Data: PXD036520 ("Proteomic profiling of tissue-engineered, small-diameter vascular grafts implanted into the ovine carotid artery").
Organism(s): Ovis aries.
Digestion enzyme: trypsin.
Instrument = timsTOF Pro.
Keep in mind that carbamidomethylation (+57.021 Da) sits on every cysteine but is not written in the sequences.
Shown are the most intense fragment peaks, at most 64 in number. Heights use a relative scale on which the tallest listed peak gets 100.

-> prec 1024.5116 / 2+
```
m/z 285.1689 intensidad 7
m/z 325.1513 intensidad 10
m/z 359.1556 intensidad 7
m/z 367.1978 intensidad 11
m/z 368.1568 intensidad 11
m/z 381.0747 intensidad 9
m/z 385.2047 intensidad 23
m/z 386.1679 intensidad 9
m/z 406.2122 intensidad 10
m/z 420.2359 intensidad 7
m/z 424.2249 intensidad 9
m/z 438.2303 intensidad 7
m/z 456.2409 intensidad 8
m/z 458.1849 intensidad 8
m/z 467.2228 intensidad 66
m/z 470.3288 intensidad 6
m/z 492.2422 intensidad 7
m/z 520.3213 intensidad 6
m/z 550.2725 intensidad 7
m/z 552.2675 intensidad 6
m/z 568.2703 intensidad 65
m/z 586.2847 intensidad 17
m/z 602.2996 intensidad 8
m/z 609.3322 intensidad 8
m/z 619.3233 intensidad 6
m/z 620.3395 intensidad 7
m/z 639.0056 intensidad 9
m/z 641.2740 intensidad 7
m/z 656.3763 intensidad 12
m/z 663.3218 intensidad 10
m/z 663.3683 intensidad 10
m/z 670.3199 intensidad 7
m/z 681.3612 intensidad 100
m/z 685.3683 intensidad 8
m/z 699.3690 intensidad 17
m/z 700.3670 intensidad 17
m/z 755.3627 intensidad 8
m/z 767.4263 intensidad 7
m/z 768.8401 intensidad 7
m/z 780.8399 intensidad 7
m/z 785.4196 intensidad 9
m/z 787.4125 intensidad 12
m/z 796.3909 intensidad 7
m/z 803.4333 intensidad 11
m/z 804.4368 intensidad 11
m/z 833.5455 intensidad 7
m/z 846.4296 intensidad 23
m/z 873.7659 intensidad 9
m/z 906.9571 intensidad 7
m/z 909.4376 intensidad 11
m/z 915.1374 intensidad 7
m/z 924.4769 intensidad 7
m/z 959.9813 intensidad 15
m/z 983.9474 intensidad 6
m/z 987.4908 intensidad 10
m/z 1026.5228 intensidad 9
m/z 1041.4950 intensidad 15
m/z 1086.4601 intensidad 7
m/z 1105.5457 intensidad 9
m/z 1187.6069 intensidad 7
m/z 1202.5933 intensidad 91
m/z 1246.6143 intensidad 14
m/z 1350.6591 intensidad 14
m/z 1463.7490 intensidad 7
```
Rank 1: (+43.01)-SAPSVTLFPPSTEELSTNK [possible, 40%]
Observed mass: 2047.009 Da
What each peak is: b4-18 368.1568 | b4 386.1679 | b5-18 467.2228 | b6-18 568.2703 | b6 586.2847 | b7-18 681.3612 | b7 699.3690 | b8 846.4296 | y10 1105.5457 | y11 1202.5933